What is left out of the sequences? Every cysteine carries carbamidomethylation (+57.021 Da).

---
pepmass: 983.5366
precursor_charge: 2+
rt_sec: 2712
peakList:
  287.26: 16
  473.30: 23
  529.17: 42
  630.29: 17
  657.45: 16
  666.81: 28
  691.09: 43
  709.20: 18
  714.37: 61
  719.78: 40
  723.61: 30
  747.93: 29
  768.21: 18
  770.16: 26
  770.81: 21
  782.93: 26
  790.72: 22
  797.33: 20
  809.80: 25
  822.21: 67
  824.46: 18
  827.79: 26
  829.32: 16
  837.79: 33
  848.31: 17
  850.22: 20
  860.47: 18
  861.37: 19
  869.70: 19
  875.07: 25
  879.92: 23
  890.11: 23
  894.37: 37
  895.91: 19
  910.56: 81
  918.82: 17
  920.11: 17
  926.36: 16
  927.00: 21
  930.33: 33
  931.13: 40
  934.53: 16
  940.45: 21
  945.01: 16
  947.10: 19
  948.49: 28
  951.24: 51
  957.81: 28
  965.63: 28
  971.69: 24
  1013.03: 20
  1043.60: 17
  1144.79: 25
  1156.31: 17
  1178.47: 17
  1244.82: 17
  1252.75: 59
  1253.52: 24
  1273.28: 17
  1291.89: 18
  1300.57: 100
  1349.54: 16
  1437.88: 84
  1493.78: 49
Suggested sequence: YEVHHGVTITDGAIIAAAK, probability 0.99
Elemental formula: C88H140N24O27; Calculated mass: 1965.0320 Da; Error: +13.6 ppm; Explained intensity: 44%; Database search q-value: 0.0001; Stretches of unproven order: Y1-E2, V3-H4, G6-V7, I15-A17
Matched peaks:
473.30 → y5
529.17 → b4
657.45 → y7
691.09 → b13²⁺
714.37 → y8
719.78 → y15²⁺
822.21 → b7
829.32 → y9
837.79 → y17²⁺
875.07 → b17²⁺
910.56 → b18²⁺
930.33 → y10
1043.60 → y11
1144.79 → y12
1252.75 → b11
1300.57 → y14
1437.88 → y15
1493.78 → b14

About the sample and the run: Sample conditions: organism: Azotobacter chroococcum; strain: NCIMB 8003; material: cells. Proteins were cut into peptides with trypsin. The peptide ions were fragmented by CID; the mass spectrometer was Orbitrap Fusion. Fragment m/z values are accurate only to about 0.5.